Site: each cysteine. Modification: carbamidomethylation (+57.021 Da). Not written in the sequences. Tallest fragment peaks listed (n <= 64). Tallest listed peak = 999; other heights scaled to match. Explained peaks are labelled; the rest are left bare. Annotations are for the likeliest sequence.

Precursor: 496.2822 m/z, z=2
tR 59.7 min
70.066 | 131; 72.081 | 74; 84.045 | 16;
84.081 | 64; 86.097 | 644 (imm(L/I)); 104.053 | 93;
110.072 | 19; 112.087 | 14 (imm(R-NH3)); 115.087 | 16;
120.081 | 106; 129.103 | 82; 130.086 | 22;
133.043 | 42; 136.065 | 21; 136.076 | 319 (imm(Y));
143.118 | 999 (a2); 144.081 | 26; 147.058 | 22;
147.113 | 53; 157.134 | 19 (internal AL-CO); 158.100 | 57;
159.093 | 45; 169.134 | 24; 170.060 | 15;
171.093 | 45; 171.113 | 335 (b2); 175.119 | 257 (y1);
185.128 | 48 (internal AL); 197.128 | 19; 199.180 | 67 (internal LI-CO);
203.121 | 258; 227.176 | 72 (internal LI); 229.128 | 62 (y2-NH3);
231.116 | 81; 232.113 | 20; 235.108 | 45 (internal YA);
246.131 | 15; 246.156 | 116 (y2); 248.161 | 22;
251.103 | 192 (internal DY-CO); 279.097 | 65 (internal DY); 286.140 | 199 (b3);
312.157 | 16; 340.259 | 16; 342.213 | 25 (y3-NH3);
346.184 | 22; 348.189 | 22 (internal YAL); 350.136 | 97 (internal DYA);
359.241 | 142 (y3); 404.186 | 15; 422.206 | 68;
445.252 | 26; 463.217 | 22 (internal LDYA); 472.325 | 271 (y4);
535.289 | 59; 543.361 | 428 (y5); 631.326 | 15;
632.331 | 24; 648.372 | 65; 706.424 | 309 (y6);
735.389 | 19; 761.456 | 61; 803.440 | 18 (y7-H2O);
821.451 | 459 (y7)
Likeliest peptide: GLDYALIAR
Est. probability: 99%
PTMs: none; Bond coverage: 7 of 8; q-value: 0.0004; From protein: Beta-glucuronidase (DPMN_007002, A0A9D4MWH5); Residues: 360-368; Species: Dreissena polymorpha; Precursor neutral mass: 990.550 Da; Stretches of unproven order: G1-L2

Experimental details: Origin (species): Dreissena polymorpha. Peptides were produced with trypsin as the protease. What were the spectra measured on? Q Exactive HF.